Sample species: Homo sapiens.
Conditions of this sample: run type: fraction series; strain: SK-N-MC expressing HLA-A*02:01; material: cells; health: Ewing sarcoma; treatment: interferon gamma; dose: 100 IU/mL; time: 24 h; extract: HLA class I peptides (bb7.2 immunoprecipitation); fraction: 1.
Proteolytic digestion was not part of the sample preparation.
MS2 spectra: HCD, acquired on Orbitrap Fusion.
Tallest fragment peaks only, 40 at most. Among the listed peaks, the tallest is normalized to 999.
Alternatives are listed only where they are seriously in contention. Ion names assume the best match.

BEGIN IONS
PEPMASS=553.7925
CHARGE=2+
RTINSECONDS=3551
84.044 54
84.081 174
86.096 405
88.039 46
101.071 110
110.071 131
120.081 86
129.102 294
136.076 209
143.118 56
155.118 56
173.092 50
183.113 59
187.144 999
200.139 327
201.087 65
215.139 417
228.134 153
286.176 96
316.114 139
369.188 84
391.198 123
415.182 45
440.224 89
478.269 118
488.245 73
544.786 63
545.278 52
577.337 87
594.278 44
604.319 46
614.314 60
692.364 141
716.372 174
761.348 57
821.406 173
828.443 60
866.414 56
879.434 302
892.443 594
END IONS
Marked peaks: 478.269 is y4+ | 577.337 is y5+ +V | 692.364 is y6+ +D | 821.406 is y7+ +E | 892.443 is y8+ +A | 215.139 is b2+ +TL | 286.176 is b3+ +A | 828.443 is b8+ | 488.245 is b9++ +M[Oxidation] | 187.144 is a2+ | 544.786 is precursor-H2O++ | 545.278 is precursor-NH3++ | 173.092 is internal AE-CO | 200.139 is internal KA | 201.087 is internal AE | 316.114 is internal AED | 415.182 is internal AEDV | 84.044 is imm(E-H2O) | 84.081 is imm(K-NH3) | 86.096 is imm(L/I) | 88.039 is imm(D)
Top candidate: TLAEDVKAM[Oxidation]L (confidence 99%)
Modifications: oxidation on M9; Calculated mass: 1105.5689 Da; Mass error: +1.4 ppm; Explained intensity: 66%; Cleavages seen: 7 of 9; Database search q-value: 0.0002; Protein: N-acylneuraminate-9-phosphatase (NANP, Q8TBE9)